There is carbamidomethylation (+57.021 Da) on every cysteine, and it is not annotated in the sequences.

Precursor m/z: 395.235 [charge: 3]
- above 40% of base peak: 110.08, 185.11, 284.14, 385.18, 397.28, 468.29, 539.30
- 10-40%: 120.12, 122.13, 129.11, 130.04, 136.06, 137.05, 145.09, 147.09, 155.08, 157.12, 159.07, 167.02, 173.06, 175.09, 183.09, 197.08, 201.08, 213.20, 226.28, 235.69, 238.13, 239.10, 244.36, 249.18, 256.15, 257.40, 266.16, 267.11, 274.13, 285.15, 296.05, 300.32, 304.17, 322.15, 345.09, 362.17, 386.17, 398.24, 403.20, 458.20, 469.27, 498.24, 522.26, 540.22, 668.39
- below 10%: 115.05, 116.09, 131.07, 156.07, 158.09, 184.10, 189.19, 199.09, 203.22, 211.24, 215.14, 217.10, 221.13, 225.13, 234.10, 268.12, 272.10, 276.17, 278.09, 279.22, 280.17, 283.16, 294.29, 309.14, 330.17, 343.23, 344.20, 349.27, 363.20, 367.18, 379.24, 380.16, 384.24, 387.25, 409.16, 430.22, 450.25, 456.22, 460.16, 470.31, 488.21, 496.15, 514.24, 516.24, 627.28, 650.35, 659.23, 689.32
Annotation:
  110.08 imm(H)
  185.11 y1
  256.15 b2-H2O
  266.16 y2-H2O
  274.13 b2
  284.14 y2
  379.24 y3-H2O
  385.18 b3-H2O or b7-H2O^2
  397.28 y3
  398.24 y3 iso1
  403.20 b3
  450.25 y4-H2O
  468.29 y4
  469.27 y4 iso1
  498.24 b4-H2O
  516.24 b4
  539.30 y5
  540.22 y5 iso1
  668.39 y6
Plausible peptides:
- K[Label:13C(6)15N(2)]HEIEAAIVR[Label:13C(6)15N(4)] (high, 99%)
Mods: a heavy SILAC label on K1 and a heavy SILAC label on R10 | Formula: C39[13C]12H88N10[15N]6O15 | Monoisotopic mass: 1182.6840 Da | Share of listed intensity explained: 40% | Bond coverage: 8 of 9 | Protein: Cullin-3 (CUL3, Q13618) | Position in protein: 700-709 | Observed mass: 1182.683 Da | Residues whose order the peaks leave open: K1-H2

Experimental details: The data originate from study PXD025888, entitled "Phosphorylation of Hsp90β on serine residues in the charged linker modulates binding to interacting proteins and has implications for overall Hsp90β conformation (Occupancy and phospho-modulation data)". Organism: Homo sapiens. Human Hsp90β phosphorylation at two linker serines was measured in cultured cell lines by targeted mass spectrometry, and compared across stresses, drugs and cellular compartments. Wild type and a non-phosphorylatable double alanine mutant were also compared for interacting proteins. The spectra were recorded on Orbitrap Fusion. MS2 resolution: low (0.5 m/z tolerance).